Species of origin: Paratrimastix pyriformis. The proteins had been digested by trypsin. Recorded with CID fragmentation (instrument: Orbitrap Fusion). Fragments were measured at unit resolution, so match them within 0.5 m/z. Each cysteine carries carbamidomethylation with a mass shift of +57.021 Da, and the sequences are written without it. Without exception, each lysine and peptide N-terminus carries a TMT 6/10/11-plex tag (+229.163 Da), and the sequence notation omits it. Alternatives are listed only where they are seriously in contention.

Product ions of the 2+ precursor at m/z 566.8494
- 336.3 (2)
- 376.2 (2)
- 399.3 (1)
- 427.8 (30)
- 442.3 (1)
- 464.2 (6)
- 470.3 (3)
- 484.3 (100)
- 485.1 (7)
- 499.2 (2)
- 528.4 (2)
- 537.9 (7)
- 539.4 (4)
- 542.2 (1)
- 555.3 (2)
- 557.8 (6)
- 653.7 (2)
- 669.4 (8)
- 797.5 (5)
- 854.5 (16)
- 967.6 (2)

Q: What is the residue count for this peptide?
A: Number of residues: 9.

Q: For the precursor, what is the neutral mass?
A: In daltons, 1131.684, from (m/z − 1.00728) × 2.

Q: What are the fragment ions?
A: b7 854.5, b5 669.4, prec-H2O 2+ 557.8, y4 464.2, b6 797.5, b8 967.6, b2 442.3

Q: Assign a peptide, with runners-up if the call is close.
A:
1) LVGAVQGLF (almost certain)

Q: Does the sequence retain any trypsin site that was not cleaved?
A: None present.

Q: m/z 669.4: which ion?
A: It is b5 at m/z 669.4: the first 5 residues (LVGAV), charge 1+.

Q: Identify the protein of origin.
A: N-alpha-acetyltransferase 25 (PAPYR_5013, A0ABQ8UIZ6), residues 1071 to 1079.

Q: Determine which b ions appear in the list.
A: b2, b5, b6, b7 and b8.